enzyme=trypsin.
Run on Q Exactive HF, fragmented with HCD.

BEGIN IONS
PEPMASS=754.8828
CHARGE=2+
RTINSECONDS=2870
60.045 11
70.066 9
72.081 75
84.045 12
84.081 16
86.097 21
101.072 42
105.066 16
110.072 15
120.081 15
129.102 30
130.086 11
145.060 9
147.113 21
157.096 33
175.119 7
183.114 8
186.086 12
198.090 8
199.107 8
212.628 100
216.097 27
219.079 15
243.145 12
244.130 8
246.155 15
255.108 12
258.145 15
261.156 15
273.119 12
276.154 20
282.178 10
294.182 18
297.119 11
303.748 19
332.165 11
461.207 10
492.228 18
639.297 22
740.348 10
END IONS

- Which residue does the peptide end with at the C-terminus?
  Lysine (K)

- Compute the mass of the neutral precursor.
  1507.751 Da, from (m/z − 1.00728) × 2.

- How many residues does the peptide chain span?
  The peptide has 14 residues.

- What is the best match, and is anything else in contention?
  VGSQGQVLTFSEEK, probability 99%

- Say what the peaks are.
  60.045 -> immonium S, 72.081 -> immonium V, 84.045 -> immonium E-H2O, 84.081 -> immonium K-NH3, 86.097 -> immonium L/I, 101.072 -> immonium Q, 120.081 -> immonium F, 129.102 -> a2, 130.086 -> y1-NH3, 147.113 -> y1, 157.096 -> b2, 244.130 -> b3, 255.108 -> internal-GSQ-H2O, 258.145 -> y2-H2O, 273.119 -> internal-GSQ, 276.154 -> y2, 492.228 -> y4, 639.297 -> y5, 740.348 -> y6

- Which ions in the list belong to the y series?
  y1, y2, y4, y5 and y6.

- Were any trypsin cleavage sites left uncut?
  Zero missed sites.

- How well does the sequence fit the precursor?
  The error is -0.5 ppm relative to the theoretical m/z of 754.8832.